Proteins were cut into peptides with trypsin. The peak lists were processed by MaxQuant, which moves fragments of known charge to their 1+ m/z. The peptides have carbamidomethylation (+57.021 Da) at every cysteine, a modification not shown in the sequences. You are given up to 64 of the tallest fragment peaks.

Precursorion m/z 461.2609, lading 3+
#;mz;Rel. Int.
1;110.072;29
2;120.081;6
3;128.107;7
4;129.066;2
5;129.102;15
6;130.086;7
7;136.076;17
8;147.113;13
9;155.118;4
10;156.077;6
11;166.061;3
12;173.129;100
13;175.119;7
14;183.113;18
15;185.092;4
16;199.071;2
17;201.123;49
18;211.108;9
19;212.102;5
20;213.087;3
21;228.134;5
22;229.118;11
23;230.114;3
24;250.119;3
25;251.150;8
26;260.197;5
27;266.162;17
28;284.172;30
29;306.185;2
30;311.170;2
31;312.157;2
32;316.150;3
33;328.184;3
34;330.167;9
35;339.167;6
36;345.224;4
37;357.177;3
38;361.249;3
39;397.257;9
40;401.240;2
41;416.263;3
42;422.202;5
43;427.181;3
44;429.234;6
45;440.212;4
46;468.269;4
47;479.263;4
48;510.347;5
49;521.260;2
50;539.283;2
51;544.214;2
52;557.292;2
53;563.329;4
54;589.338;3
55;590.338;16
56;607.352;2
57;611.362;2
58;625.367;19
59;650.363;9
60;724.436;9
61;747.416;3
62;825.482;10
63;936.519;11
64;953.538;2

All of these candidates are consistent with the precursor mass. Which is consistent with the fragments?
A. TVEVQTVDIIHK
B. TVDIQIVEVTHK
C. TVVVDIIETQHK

A, sequence TVEVQTVDIIHK.

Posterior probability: 99%
Explained peaks:
110.072: H immonium
129.102: y1-H2O
130.086: y1-NH3
147.113: y1
173.129: a2
183.113: b2-H2O
201.123: b2
211.108: internal VE-H2O
212.102: internal QT-H2O
228.134: internal VQ
229.118: internal VE
230.114: internal QT
251.150: internal IH
266.162: y2-H2O
284.172: y2
312.157: b3-H2O
316.150: internal TVD
328.184: internal VEV
330.167: b3
339.167: internal EVQ-H2O
357.177: internal EVQ
397.257: y3
401.240: a4
429.234: b4
468.269: y8-H2O++
479.263: internal DIIH
539.283: b5-H2O
557.292: b5
607.352: y5-H2O
625.367: y5
724.436: y6
825.482: y7
936.519: y8-NH3
953.538: y8